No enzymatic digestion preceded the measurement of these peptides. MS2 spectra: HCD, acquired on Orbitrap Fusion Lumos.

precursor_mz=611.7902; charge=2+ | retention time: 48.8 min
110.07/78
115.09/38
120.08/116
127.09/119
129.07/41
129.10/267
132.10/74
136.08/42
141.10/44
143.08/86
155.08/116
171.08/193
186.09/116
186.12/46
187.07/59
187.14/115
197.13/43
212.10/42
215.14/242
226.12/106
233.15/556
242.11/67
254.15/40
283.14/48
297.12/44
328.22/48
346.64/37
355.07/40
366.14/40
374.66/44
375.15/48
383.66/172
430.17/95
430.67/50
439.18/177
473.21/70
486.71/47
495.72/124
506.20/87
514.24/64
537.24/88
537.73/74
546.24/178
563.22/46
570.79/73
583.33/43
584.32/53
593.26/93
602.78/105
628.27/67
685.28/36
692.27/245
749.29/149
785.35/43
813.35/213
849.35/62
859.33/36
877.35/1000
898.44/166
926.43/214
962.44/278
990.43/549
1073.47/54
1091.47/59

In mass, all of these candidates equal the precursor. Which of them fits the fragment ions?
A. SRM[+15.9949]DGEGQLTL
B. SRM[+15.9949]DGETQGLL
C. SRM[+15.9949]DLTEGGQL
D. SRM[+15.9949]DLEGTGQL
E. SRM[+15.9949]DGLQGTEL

It's A: SRM[+15.9949]DGEGQLTL. b and y ions with a match: 14 for A, 7 for B, 4 for C, 4 for D and 6 for E.

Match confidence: secure
Labelled peaks: 132.10 is y1+, 233.15 is y2+, 506.20 is b4+, 563.22 is b5+, 692.27 is b6+, 346.64 is b6++, 749.29 is b7+, 375.15 is b7++, 877.35 is b8+, 439.18 is b8++, 990.43 is b9+, 495.72 is b9++, 1091.47 is b10+, 546.24 is b10++, 215.14 is y2-H2O+, 328.22 is y3-H2O+, 628.27 is b6-CH4SO+, 366.14 is b7-H2O++, 813.35 is b8-CH4SO+, 859.33 is b8-H2O+, 430.17 is b8-H2O++, 430.67 is b8-NH3++, 926.43 is b9-CH4SO+, 486.71 is b9-H2O++, 1073.47 is b10-H2O+, 537.24 is b10-H2O++, 537.73 is b10-NH3++, 962.44 is a9+, 602.78 is prec-H2O++, 186.09 is int(GQ), 187.07 is int(GE)